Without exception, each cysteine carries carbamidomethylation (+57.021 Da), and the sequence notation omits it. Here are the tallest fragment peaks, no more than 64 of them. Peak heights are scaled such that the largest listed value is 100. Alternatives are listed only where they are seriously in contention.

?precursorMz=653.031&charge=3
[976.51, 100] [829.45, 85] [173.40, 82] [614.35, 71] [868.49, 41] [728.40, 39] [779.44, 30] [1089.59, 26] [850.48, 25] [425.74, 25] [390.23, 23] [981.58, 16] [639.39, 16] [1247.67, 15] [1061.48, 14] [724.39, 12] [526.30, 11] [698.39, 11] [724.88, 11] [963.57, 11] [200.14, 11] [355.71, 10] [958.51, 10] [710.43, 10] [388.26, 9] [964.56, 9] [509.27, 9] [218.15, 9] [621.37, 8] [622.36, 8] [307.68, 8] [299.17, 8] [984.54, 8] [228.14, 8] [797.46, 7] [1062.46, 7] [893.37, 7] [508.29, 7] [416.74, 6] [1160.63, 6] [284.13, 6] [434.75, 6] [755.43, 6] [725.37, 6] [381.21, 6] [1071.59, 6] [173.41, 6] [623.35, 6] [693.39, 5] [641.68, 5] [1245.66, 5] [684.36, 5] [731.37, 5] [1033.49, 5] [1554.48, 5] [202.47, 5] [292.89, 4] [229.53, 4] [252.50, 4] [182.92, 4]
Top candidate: QVLGQIASALFTNPEGLAK
Certainty: 0.99
Other candidates: n/a
Modifications: none; Monoisotopic mass: 1956.0680 Da; Intensity explained: 68%; Backbone bonds with an ion: 12 of 18; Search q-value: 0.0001; Protein match: Flagellar hook protein FlgE (flgE, A0A0D8FTH9); Location: 341-359; Organism: Ferrimicrobium acidiphilum; Observed mass: 1956.071 Da
Identified fragments: a2 = 200.14 | y2 = 218.15 | b2 = 228.14 | internal-PEG = 284.13 | y6-NH3++ = 299.17 | y6++ = 307.68 | b4-NH3 = 381.21 | y4 = 388.26 | b5-H2O = 508.29 | b5-NH3 = 509.27 | b5 = 526.30 | y6 = 614.35 | b6-H2O = 621.37 | b6-NH3 = 622.36 | b6 = 639.39 | b7-NH3 = 693.39 | b7 = 710.43 | y7 = 728.40 | b8-H2O = 779.44 | b8 = 797.46 | y8 = 829.45 | b9-H2O = 850.48 | b9 = 868.49 | y9-H2O = 958.51 | b10-H2O = 963.57 | b10-NH3 = 964.56 | y9 = 976.51 | b10 = 981.58 | y10-H2O = 1071.59 | y10 = 1089.59 | y11 = 1160.63 | y12 = 1247.67

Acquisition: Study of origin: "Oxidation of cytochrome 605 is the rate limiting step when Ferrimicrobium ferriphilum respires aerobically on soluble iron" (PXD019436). The analysed material came from Ferrimicrobium acidiphilum DSM 19497. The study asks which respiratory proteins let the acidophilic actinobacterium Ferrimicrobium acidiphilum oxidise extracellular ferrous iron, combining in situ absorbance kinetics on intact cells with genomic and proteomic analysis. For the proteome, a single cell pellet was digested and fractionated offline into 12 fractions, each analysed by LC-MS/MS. The sample: run type: fraction series; strain: DSM 19497; material: cells; fraction: basic reverse phase fraction 05. Protein digestion was performed with trypsin. Instrument and fragmentation method: Orbitrap Fusion, HCD.